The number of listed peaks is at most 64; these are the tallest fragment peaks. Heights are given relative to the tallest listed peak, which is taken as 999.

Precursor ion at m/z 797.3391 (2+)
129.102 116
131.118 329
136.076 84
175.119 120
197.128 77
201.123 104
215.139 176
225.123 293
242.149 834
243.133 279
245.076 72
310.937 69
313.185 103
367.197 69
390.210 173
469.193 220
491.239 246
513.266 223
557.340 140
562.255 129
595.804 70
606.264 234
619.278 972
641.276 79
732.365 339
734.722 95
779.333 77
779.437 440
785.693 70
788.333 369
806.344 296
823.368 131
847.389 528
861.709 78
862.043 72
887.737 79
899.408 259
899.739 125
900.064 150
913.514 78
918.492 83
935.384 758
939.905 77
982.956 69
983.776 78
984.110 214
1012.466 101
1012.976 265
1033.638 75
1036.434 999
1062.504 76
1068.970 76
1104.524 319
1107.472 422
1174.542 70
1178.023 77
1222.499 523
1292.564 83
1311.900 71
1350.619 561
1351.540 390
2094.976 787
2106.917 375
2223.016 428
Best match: ELEDATET[Formyl]ADAMNR (confidence 0.90)
PTMs: formylation on T8; Chemical formula: C62H100N18O29S; Cleavages seen: 9 of 13; Source protein: Myosin-9 (MYH9, P35579); Observed mass: 1592.664 Da
Annotated peaks: y1 (175.119); a2 (215.139); b2-H2O (225.123); b2 (243.133); b4-H2O (469.193); y4 (491.239); y5 (606.264); b6-H2O (641.276); b7 (788.333); y7 (806.344); y8 (935.384); y9 (1036.434); y10 (1107.472); y11 (1222.499); y12 (1351.540)

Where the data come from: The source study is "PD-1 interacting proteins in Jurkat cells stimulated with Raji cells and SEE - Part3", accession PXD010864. This one is from Homo sapiens. Experimental condition: strain: Jurkat T cells with Raji B cells; material: cell lysate; extract: Strep-Tactin affinity purification of PD-1 complexes. The proteins underwent trypsin digestion. Instrument of acquisition: Orbitrap Fusion Lumos. Fragment peaks have been charge-reduced to 1+ wherever their charge could be determined.